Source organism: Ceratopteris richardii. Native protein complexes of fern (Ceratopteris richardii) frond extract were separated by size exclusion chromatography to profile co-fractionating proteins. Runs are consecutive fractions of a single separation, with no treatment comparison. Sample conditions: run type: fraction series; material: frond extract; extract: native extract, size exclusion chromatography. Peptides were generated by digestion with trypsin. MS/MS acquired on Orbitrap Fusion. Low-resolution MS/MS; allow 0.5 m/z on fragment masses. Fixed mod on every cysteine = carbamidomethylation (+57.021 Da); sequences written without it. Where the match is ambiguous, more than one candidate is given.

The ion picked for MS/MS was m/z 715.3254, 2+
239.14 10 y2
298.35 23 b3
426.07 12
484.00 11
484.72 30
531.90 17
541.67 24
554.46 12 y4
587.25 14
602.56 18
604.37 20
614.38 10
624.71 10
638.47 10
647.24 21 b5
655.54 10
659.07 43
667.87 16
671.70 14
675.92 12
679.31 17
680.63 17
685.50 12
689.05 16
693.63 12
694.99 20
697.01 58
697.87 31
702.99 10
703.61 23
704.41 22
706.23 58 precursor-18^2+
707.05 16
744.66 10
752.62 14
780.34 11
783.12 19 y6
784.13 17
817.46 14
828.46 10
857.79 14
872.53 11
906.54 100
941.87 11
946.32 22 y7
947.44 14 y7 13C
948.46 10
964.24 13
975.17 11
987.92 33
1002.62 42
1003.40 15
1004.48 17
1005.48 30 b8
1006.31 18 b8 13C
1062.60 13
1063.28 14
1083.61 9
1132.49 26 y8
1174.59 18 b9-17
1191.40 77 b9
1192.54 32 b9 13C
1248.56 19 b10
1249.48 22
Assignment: LIAWYDNEWGY
Chance of being right: 99%
Other candidates: none
Modified residues: none | Bond coverage: 7 of 10 | Species: Ceratopteris richardii | Neutral mass: 1428.636 Da | Cleavage: one end was not made by the enzyme | Residues the ladder does not order: L1-A3, D6-N7